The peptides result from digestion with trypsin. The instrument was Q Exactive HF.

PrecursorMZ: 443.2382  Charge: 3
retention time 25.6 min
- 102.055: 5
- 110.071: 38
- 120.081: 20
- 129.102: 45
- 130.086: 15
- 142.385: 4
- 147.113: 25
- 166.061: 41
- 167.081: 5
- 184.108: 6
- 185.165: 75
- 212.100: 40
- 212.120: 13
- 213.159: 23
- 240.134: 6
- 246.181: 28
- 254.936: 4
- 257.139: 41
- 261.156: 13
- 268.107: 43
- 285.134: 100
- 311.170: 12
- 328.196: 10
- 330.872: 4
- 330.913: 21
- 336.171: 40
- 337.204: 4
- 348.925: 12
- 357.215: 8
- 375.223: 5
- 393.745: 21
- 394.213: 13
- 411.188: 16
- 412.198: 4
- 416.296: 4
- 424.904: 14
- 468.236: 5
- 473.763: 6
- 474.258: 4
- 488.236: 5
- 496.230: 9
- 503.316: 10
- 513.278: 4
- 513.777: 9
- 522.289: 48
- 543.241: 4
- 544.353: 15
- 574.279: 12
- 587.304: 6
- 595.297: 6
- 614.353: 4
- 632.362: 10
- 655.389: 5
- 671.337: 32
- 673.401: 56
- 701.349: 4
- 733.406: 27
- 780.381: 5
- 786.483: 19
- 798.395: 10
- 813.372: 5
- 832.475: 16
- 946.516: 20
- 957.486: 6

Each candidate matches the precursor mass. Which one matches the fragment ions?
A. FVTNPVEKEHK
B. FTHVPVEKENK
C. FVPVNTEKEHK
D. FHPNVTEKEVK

(D)
Tally of matched b and y ions: 1 for A, 2 for B, 1 for C and 13 for D.

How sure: very high
Fragment annotation: 285.134 = b2+; 522.289 = y9++; 129.102 = y1-H2O+; 257.139 = a2+; 110.071 = immonium H; 246.181 = y2+; 733.406 = y6+; 147.113 = y1+; 946.516 = y8+; 120.081 = immonium F; 832.475 = y7+; 130.086 = y1-NH3+; 394.213 = y10+++; 311.170 = internal PNV; 632.362 = y5+; 503.316 = y4+; 496.230 = b4+; 513.777 = y9-NH3++; 357.215 = y3-H2O+; 595.297 = b5+; 473.763 = y8++; 468.236 = b8-H2O++; 375.223 = y3+; 102.055 = immonium E; 488.236 = internal TEKE; 614.353 = y5-H2O+; 513.278 = y9-H2O++